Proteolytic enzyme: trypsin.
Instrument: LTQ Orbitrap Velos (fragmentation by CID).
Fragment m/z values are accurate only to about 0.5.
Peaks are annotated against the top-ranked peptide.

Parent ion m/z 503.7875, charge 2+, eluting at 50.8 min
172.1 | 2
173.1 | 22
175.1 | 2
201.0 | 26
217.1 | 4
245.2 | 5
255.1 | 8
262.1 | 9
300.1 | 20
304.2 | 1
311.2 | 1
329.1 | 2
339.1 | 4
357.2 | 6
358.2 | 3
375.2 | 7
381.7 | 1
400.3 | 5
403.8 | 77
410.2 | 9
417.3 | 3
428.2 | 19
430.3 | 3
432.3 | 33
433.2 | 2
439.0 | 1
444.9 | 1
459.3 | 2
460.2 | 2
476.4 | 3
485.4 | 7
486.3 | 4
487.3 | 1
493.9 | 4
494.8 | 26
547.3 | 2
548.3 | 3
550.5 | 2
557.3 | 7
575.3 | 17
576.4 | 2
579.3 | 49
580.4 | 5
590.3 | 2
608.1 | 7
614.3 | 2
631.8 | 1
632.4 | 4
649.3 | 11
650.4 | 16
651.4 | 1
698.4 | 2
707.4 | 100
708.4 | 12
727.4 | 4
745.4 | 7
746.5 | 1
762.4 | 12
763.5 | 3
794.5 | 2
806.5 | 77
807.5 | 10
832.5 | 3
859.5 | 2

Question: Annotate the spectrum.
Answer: 175.1 y1 +R, 262.1 y2 +S, 375.2 y3 +L, 432.3 y4 +G, 579.3 y5 +F, 650.4 y6 +A, 707.4 y7 +G, 806.5 y8 +V, 403.8 y8++, 201.0 b2 +SL, 300.1 b3 +V, 428.2 b5 +GA, 575.3 b6 +F, 745.4 b8 +GL, 832.5 b9 +S, 245.2 y2-NH3, 339.1 b4-H2O, 410.2 b5-H2O, 557.3 b6-H2O, 727.4 b8-H2O, 173.1 a2, 400.3 a5, 547.3 a6, 494.8 p-H2O++, 433.2 y4 M+1, 576.4 b6 M+1, 580.4 y5 M+1, 651.4 y6 M+1, 708.4 y7 M+1, 746.5 b8 M+1, 807.5 y8 M+1

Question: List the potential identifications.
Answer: SLVGAFGLSR
Assignment confidence: 99%
Lower-ranked matches: none in contention

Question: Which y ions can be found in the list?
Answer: y1, y2, y3, y4, y5, y6, y7 and y8.

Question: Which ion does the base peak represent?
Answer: m/z 707.4 is labelled y7, which refers to the last 7 residues (GAFGLSR), charge 1+.

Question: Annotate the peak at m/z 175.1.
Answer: The signal at m/z 175.1 is annotated y1: the last residue (R), charge 1+.